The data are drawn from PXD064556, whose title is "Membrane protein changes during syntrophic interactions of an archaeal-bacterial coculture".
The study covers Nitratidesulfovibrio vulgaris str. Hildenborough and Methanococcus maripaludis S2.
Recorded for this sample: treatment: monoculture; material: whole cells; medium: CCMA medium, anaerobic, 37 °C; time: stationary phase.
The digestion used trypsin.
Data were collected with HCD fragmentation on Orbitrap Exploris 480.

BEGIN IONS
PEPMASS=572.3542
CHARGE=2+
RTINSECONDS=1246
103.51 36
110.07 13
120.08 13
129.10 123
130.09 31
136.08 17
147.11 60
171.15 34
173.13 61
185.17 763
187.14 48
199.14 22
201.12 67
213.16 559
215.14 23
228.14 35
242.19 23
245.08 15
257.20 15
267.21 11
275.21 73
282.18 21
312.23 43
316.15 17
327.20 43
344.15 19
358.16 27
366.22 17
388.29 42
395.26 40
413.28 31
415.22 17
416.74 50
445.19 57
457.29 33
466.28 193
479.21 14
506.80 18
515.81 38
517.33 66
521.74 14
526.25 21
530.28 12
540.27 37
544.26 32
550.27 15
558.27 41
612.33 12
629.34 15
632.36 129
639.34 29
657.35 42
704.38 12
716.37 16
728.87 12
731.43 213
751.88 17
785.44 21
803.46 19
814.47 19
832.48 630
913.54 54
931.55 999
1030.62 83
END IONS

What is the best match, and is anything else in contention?
  LVVTVDELKK | 99%

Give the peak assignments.
  129.10 y1-18
  130.09 y1-17
  147.11 y1
  171.15 internal-VV-28
  173.13 internal-VT-28
  185.17 a2
  199.14 internal-VV
  201.12 internal-VT
  213.16 b2
  242.19 internal-LK
  245.08 internal-DE
  257.20 y2-18
  275.21 y2
  312.23 b3
  316.15 internal-TVD
  344.15 internal-VDE
  358.16 internal-DEL
  366.22 y6(2+)
  388.29 y3
  395.26 b4-18
  413.28 b4
  415.22 internal-VTVD
  416.74 y7(2+)
  445.19 internal-TVDE
  466.28 y8(2+)
  506.80 y9-18(2+)
  515.81 y9(2+)
  517.33 y4
  632.36 y5
  731.43 y6
  814.47 y7-18
  832.48 y7
  913.54 y8-18
  931.55 y8
  1030.62 y9

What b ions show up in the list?
b2, b3 and b4.

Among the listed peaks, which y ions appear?
y1, y2, y3, y4, y5, y6, y7, y8 and y9.

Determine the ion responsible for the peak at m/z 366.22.
The ion at m/z 366.22 is y6(2+), corresponding to the last 6 residues (VDELKK), charge 2+.

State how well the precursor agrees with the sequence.
That is an error of +2.4 ppm, since the calculated m/z is 572.3528.